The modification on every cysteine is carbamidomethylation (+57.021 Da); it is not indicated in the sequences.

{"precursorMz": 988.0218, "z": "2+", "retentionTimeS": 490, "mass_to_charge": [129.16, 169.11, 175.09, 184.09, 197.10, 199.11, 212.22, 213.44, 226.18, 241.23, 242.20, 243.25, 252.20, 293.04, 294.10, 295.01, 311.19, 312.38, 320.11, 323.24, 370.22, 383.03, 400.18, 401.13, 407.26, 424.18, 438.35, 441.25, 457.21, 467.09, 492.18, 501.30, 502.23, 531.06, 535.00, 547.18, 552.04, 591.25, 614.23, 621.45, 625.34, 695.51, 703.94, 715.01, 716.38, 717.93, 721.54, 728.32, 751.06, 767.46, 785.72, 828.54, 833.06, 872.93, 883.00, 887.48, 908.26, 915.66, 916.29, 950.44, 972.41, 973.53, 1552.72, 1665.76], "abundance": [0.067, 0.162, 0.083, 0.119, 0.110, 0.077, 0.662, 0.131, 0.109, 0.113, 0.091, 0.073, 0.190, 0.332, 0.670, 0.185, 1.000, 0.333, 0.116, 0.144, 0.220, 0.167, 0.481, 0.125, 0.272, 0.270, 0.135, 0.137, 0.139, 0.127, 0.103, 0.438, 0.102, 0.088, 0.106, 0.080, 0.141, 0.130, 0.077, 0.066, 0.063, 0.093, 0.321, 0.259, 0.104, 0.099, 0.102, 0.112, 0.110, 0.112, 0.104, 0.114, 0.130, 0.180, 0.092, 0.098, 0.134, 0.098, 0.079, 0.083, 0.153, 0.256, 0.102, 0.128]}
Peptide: NPVLQQDAHGSITITPQR
Conf.: 99%
PTMs: none | Matched intensity: 48% | Backbone bonds with an ion: 11 of 17 | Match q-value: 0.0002 | Precursor neutral mass: 1974.029 Da | Residues whose order the peaks leave open: N1-P2, Q6-H9, I12-T13, P16-Q17
Peak annotations: 175.09 is y1, 184.09 is a2, 212.22 is b2, 293.04 is b3-H2O, 294.10 is b3-NH3, 311.19 is b3, 400.18 is y3, 401.13 is y3 isotope, 407.26 is b4-NH3, 424.18 is b4, 501.30 is y4, 502.23 is y4 isotope, 552.04 is b5, 614.23 is y5, 767.46 is a7 or y14-H2O++, 828.54 is y7, 833.06 is y15++, 915.66 is y8, 972.41 is y9

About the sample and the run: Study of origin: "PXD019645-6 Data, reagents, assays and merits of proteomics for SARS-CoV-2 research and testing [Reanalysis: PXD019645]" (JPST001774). The digesting enzyme was trypsin. The instrument used was Orbitrap Fusion Lumos. Expect fragment mass errors of up to 0.5 m/z.